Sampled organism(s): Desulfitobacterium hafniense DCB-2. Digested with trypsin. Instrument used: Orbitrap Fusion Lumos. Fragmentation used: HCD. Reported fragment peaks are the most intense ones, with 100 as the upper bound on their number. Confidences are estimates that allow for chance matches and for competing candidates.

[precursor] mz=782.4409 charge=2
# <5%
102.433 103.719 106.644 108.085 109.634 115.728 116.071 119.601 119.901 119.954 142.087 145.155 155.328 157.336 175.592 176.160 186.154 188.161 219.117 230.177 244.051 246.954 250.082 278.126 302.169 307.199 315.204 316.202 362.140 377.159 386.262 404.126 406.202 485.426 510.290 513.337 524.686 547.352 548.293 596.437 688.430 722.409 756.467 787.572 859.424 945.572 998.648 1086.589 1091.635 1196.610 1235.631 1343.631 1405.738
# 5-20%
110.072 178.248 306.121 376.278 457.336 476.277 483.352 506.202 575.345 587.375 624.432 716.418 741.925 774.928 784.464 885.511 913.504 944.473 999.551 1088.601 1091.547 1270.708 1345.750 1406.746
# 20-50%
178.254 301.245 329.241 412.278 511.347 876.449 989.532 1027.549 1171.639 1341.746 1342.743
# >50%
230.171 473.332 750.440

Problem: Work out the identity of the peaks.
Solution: y1 +K(tmt) (376.278), y2 +P (473.332), y3 +N (587.375), y4 +E (716.418), y5 +C(cam) (876.449), y6 +I (989.532), y7 +V (1088.601), y8 +M(ox) (1235.631), b1 +(tmt)-V (329.241), b2 +M(ox) (476.277), b3 +V (575.345), b4 +I (688.430), b7 +C(cam)EN (1091.547), y5-NH3 (859.424), y8-CH4SO (1171.639), b2-CH4SO (412.278), b3-CH4SO (511.347), b4-CH4SO (624.432), b5-CH4SO (784.464), b6-CH4SO (913.504), b7-CH4SO (1027.549), a1 (301.245), a3 (547.352), parent-CH4SO(2+) (750.440), C(cam)EN internal (404.126), cleaved tag (230.171)

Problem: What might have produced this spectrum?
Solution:
- (tmt)-VM(ox)VIC(cam)ENPK(tmt), confident

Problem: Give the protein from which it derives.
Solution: Large ribosomal subunit protein bL36 (rpmJ, B8G1Z0), residues 23 to 31.

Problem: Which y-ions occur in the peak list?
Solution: y1, y2, y3, y4, y5, y6, y7 and y8.